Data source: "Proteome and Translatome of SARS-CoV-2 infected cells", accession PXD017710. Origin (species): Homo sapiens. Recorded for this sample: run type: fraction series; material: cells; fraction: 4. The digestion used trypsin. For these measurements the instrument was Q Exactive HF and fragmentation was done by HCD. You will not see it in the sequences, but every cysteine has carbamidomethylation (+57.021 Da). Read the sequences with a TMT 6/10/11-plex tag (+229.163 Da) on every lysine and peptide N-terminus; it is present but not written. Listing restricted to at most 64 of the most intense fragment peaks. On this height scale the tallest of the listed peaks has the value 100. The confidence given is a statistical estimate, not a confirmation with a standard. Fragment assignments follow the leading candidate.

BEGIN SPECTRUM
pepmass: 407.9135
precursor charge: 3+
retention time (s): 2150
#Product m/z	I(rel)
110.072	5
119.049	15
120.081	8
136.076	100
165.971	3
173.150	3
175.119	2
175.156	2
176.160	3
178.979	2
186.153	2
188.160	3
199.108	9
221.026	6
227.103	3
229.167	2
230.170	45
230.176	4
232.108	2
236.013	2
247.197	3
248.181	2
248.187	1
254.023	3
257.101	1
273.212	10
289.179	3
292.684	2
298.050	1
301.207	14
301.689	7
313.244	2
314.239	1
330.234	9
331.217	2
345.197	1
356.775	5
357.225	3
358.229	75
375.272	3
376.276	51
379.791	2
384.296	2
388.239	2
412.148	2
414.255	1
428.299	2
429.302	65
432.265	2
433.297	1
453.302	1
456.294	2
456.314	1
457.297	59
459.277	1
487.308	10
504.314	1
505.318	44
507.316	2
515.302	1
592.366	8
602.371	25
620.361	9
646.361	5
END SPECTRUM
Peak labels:
136.076  Y immonium
199.108  internal PE-CO
227.103  internal PE
230.170  tag ion
273.212  a1
292.684  y3-H2O(2+)
301.207  b1
301.689  y3(2+)
330.234  a2
358.229  b2
376.276  y1
429.302  a3
457.297  b3
487.308  y2-H2O
505.318  y2
592.366  a4
602.371  y3
620.361  b4
ID: AGVYPEK
Confidence: 98%
Modified residues: only the fixed ones | Calculated monoisotopic mass: 1220.7171 Da | Intensity explained: 82% | From protein: Dynamin-2 (DNM2, P50570) | Residues: 623-629 | Taxon: Homo sapiens | Residues the ladder does not order: none